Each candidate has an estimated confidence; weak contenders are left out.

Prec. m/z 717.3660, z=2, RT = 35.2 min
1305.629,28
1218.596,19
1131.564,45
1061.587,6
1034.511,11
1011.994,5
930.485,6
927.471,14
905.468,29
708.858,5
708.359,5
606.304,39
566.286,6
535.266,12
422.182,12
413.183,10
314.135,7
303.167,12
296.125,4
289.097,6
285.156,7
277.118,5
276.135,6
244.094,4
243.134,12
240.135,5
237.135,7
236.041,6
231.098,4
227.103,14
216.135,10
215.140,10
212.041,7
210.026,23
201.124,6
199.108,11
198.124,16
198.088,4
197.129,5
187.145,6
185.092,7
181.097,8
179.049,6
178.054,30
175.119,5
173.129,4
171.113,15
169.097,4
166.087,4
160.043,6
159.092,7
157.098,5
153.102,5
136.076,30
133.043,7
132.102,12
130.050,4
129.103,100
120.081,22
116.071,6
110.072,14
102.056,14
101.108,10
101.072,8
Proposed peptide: KSSPEWIALSRC[Carbamidomethyl] (prob. 99%)
Modifications: carbamidomethylation on C12 | Formula: C62H100N18O19S | Intensity explained: 43% | Backbone bonds with an ion: 9 of 11 | Neutral mass: 1432.717 Da | Cleavage: one end was not made by the enzyme | Stretches of unproven order: W6-I7, S10-R11
Marked peaks: {"101.108": "a1", "102.056": "immonium E", "133.043": "immonium C(cam)", "159.092": "immonium W", "179.049": "y1", "198.124": "b2-H2O", "199.108": "b2-NH3", "216.135": "b2", "285.156": "b3-H2O", "296.125": "int. SPE-H2O", "303.167": "b3", "314.135": "int. SPE", "413.183": "int. PEW", "422.182": "y3", "535.266": "y4", "566.286": "y9++", "606.304": "y5", "708.359": "precursor-H2O++", "708.858": "precursor-NH3++", "905.468": "y7", "1034.511": "y8", "1131.564": "y9", "1218.596": "y10", "1305.629": "y11"}

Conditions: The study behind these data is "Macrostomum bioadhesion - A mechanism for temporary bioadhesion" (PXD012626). Sample organism: Macrostomum lignano. Sample details: strain: DV1; material: tail tissue; extract: deglycosylated. Enzyme: Lys-N. Fragmentation by HCD; spectra measured on Q Exactive.